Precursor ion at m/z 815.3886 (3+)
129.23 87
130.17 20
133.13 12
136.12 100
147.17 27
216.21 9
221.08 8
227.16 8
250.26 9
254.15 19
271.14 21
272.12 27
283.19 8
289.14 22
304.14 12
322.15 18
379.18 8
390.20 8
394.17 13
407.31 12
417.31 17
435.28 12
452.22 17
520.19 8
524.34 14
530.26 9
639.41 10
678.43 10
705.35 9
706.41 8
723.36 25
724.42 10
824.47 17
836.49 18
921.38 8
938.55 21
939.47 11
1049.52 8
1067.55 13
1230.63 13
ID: C[Carbamidomethyl]KYGTLIYTNYENGKDDYVK
Confidence: high, 99%
Next best: nothing close
Modified residues: carbamidomethylation on C1
Chemical formula: C109H162N26O36S
Calculated mass: 2443.1366 Da
Error: +3.0 ppm
Intensity explained: 70%
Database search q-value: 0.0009
Protein match: Glutathione S-transferase P (Gstp1, P04906)
Residues: 102-121
Order taken from the database: C1-K2, G4-I7, Y8-N10, G14-K15, D17-V19
What each peak is:
129.23 87 y(1)-H2O
130.17 20 none
133.13 12 a(1)
136.12 100 immonium Y
147.17 27 y(1)
216.21 9 none
221.08 8 none
227.16 8 none
250.26 9 none
254.15 19 none
271.14 21 b(2)-H2O
272.12 27 b(2)-NH3
283.19 8 none
289.14 22 b(2)
304.14 12 none
322.15 18 none
379.18 8 none
390.20 8 none
394.17 13 none
407.31 12 none
417.31 17 none
435.28 12 b(3)-NH3
452.22 17 b(3)
520.19 8 none
524.34 14 y(4)
530.26 9 none
639.41 10 y(5)
678.43 10 none
705.35 9 b(6)-H2O
706.41 8 none
723.36 25 b(6) or y(12)^2
724.42 10 none
824.47 17 y(7)
836.49 18 b(7)
921.38 8 y(8)-NH3
938.55 21 y(8)
939.47 11 y(8) isotope
1049.52 8 y(9)-H2O
1067.55 13 y(9)
1230.63 13 y(10)

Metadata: Biological source: Rattus norvegicus. Protein cleavage by trypsin. Acquired on Orbitrap Fusion. Fragment m/z values are accurate only to about 0.5.